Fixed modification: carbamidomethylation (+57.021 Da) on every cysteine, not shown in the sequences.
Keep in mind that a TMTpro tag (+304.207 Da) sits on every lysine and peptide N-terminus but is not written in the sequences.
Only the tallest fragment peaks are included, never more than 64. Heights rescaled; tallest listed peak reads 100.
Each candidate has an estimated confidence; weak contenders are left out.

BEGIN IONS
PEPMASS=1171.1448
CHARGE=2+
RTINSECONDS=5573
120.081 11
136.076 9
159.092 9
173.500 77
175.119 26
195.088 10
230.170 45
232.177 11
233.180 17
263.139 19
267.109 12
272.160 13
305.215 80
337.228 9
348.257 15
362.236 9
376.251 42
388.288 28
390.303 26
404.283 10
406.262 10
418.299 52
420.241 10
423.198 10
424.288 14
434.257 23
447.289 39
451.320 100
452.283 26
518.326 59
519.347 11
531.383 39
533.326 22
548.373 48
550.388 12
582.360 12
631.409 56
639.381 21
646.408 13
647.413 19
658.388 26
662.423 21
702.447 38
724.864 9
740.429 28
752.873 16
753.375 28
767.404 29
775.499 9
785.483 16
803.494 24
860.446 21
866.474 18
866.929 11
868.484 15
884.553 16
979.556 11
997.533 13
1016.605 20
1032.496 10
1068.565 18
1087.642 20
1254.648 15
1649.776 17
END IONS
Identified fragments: y1 +K (451.320); y2 +M (582.360); y3 +G (639.381); y4 +T (740.429); y5 +Q (868.484); y6 +E (997.533); y7 +A (1068.565); y8 +W (1254.648); b1 +A (376.251); b2 +A (447.289); b3 +A (518.326); b4 +L (631.409); b5 +A (702.447); b6 +T (803.494); b8 +VN (1016.605); b9 +A (1087.642); b6-H2O (785.483); b7-H2O (884.553); a1 (348.257); a6 (775.499); ATV internal (272.160); immonium W (159.092); intact tag (305.215)
Proposed peptide: AAALATVNAWAEQTGMK
P(correct): 0.99
Also possible: none in contention
Modifications: only the fixed ones | Chemical formula: C91[13C]14H171N23[15N]4O30S | Mass error: -0.3 ppm | Matched intensity: 45% | Cleavages seen: 15 of 16 | Measured neutral mass: 2340.275 Da | Stretches of unproven order: V7-N8

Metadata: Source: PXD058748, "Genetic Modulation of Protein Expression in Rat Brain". The sample was sourced from Rattus norvegicus. The sample: material: whole brain. Enzyme used for proteolysis: trypsin. The instrument in this experiment was Orbitrap Fusion; ions were fragmented by HCD.